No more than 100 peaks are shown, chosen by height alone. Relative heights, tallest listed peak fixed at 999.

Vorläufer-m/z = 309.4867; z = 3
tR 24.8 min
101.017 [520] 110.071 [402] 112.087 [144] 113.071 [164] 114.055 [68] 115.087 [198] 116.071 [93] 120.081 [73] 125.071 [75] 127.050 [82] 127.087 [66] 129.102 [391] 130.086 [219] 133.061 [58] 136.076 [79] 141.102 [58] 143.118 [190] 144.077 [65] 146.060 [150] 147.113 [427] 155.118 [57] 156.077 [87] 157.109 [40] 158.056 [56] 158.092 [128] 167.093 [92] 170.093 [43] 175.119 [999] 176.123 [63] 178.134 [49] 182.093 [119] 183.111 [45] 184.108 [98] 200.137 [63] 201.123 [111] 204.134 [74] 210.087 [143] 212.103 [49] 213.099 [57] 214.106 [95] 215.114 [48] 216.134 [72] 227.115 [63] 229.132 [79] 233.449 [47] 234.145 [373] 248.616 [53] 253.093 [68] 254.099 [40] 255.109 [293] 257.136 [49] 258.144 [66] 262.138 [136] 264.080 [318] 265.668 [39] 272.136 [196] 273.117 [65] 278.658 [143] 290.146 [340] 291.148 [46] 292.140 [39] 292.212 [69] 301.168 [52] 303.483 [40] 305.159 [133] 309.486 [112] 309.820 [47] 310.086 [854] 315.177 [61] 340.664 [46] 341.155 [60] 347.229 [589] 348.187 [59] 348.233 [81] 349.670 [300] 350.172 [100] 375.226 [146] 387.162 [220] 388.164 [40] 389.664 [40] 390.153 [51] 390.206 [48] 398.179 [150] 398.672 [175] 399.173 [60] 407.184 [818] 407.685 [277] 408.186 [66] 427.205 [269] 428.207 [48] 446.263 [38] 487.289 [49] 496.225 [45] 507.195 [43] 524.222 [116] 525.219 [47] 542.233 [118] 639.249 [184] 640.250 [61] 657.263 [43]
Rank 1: LDRDHDR - 99%
Modifications: none
Molecular formula: C36H59N15O14
Calculated monoisotopic mass: 925.4366 Da
Intensity explained: 41%
From protein: Filaggrin-2 (FLG2, Q5D862)
Residues: 61-67
Peptide ends: one end was not made by the enzyme
Labelled peaks:
y1: 175.119
y2: 290.146
y3: 427.205
y3^2+: 214.106
y4: 542.233
y5^2+: 349.670
y5^3+: 233.449
y6^2+: 407.184
y1-18: 157.109
y1-17: 158.092
y2-18: 272.136
y2-17: 273.117
y4-18: 524.222
y5-18^2+: 340.664
y5-17^2+: 341.155
y6-18^2+: 398.179
y6-17^2+: 398.672
b3-18^2+: 184.108
a2: 201.123
precursor-18^3+: 303.483
precursor^3+: 309.486
int DRD: 387.162
immonium H: 110.071
immonium R-17: 112.087
y1 iso1: 176.123
y2 iso1: 291.148
precursor^3+ iso1: 309.820
y5^2+ iso1: 350.172
int DRD iso1: 388.164
y6-17^2+ iso1: 399.173
y6^2+ iso1: 407.685
y6^2+ iso2: 408.186
y3 iso1: 428.207

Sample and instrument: Species: Homo sapiens. The digestion used trypsin. Mass spectrometer Q Exactive, fragmentation HCD.